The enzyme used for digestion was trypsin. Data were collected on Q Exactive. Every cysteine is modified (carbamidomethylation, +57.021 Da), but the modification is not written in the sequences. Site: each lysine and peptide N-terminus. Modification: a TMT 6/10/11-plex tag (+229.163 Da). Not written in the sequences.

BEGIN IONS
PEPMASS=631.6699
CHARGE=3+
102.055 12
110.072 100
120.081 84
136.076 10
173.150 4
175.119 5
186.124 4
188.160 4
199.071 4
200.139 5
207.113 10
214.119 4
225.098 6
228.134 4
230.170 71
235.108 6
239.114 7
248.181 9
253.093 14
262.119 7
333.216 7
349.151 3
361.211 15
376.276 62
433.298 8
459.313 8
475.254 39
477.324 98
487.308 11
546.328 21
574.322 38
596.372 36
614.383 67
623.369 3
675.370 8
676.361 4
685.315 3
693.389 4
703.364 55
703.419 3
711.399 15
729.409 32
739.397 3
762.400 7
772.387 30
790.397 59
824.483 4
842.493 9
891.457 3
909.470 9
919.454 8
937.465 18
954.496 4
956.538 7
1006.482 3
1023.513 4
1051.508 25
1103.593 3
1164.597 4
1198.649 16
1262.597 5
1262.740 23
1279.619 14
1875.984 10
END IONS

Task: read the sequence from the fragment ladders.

From precursor m/z 631.6699 and charge 3+, the neutral mass comes to 1891.988 Da.

The y ladder begins at 19.018 (water plus a proton) and is read from the C-terminus:
y1 376.276: +357.258 = K(+229.16)
y2 477.324: +101.048 = T
y3 614.383: +137.059 = H
y4 729.409: +115.026 = D
y5 842.493: +113.084 = L/I
y6 956.538: +114.045 = N
End of the y ladder to MH+: 936.46 = an open gap

b series, read from the N-terminus, beginning at a proton (1.007):
b1 361.211: +360.204 = M with the terminal +229.16
b2 475.254: +114.043 = N
b3 574.322: +99.068 = V
b4 703.364: +129.042 = E
b5 790.397: +87.033 = S
b6 937.465: +147.068 = F
b7 1051.508: +114.043 = N
b8 1164.597: +113.089 = L/I
b9 1279.619: +115.022 = D
Beyond the last b ion, up to the whole peptide (MH+, less water): 595.37 = an open gap

The match is MNVESFNLDHTK (calculated mass 1891.987 Da). The ladders do not distinguish L from I.

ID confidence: 99%
Fragment matches: 376.276 is y1, 477.324 is y2, 614.383 is y3, 729.409 is y4, 842.493 is y5, 956.538 is y6, 361.211 is b1, 475.254 is b2, 574.322 is b3, 703.364 is b4, 790.397 is b5, 937.465 is b6, 1051.508 is b7, 1164.597 is b8, 1279.619 is b9, 459.313 is y2-H2O, 596.372 is y3-H2O, 711.399 is y4-H2O, 824.483 is y5-H2O, 772.387 is b5-H2O, 919.454 is b6-H2O, 1262.597 is b9-NH3, 333.216 is a1, 546.328 is a3, 675.370 is a4, 762.400 is a5, 909.470 is a6, 1023.513 is a7, 186.124 is int(NV-CO), 200.139 is int(NL-CO), 207.113 is int(SF-CO), 214.119 is int(NV), 225.098 is int(DH-CO), 228.134 is int(NL), 235.108 is int(SF), 239.114 is int(HT), 253.093 is int(DH), 262.119 is int(FN), 349.151 is int(SFN), 102.055 is imm(E), 110.072 is imm(H), 120.081 is imm(F), 230.170 is whole tag